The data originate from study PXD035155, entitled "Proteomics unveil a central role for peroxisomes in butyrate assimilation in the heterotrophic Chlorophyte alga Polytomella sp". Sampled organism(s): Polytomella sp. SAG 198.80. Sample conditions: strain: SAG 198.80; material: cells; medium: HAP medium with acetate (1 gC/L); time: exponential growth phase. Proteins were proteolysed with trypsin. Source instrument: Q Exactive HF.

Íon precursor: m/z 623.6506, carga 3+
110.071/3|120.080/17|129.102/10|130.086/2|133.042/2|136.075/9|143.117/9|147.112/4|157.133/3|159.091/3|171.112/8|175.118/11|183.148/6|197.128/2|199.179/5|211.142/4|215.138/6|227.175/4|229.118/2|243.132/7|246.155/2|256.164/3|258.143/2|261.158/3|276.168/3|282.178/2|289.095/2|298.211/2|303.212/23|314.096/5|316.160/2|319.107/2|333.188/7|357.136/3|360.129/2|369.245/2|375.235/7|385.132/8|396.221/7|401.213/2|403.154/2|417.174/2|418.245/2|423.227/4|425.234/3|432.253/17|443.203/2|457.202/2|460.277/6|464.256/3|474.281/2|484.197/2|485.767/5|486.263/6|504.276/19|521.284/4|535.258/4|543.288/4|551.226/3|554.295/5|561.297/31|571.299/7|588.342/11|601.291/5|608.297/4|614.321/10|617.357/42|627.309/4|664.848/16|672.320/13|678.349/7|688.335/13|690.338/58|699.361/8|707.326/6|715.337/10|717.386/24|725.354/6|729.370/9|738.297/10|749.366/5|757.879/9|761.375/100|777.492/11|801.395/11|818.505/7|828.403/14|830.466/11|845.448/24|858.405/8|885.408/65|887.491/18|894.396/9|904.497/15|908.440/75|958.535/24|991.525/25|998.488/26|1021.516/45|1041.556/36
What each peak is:
- imm. C(cam), 133.042
- imm. Y, 136.075
- y1, 175.118
- a2, 215.138
- b2, 243.132
- y3, 375.235
- y4-H2O, 486.263
- y4, 504.276
- y5, 617.357
- b6, 715.337
- y8-NH3, 887.491
- y8, 904.497
- y9, 991.525
Rank 1: LEIAC(cam)QYSSSILELSR
Reliability: 99%
Modifications: carbamidomethylation on C5
Calculated monoisotopic mass: 1867.9350 Da
Error: -2.7 ppm
Share of listed intensity explained: 16%
Backbone bonds with an ion: 8 of 15
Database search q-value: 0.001
Measured neutral mass: 1867.930 Da